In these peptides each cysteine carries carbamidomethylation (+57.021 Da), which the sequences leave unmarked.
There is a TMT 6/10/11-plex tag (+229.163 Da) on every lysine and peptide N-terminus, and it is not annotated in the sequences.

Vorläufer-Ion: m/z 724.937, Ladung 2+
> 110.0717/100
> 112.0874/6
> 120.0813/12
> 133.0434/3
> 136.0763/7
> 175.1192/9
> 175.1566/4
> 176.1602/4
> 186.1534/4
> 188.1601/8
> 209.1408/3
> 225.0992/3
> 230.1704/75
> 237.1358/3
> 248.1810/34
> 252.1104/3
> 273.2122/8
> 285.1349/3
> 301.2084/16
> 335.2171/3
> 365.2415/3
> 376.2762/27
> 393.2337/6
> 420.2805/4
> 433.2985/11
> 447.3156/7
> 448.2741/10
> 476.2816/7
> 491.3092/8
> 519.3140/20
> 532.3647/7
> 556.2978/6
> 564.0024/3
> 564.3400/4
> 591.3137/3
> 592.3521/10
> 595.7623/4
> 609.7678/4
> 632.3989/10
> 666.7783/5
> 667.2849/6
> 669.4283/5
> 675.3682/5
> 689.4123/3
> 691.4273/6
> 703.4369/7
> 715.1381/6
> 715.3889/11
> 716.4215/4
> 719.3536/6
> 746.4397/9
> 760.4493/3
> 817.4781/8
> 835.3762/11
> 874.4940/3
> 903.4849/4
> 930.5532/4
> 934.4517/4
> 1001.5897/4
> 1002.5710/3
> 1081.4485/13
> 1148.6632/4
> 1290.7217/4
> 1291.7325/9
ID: AFALAGNQAK (0.99)
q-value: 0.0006 | Cleavage: one end was not made by the enzyme
Marked peaks:
| m/z | ion |
|---|---|
| 120.0813 | immonium F |
| 230.1704 | cleaved tag |
| 273.2122 | a_1 |
| 301.2084 | b_1 |
| 376.2762 | y_1 |
| 420.2805 | a_2 |
| 447.3156 | y_2 |
| 448.2741 | b_2 |
| 491.3092 | a_3 |
| 519.3140 | b_3 |
| 632.3989 | b_4 |
| 689.4123 | y_4 |
| 703.4369 | b_5 |
| 716.4215 | p-NH3²⁺ |
| 746.4397 | y_5 |
| 760.4493 | b_6 |
| 817.4781 | y_6 |
| 874.4940 | b_7 |
| 930.5532 | y_7 |
| 1001.5897 | y_8 |
| 1002.5710 | b_8 |
| 1148.6632 | y_9 |

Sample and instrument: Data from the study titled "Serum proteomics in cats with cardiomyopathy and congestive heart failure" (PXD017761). The biological material was derived from Felis catus. Sample details: material: serum. Cleavage enzyme: trypsin. Spectrometer: Q Exactive.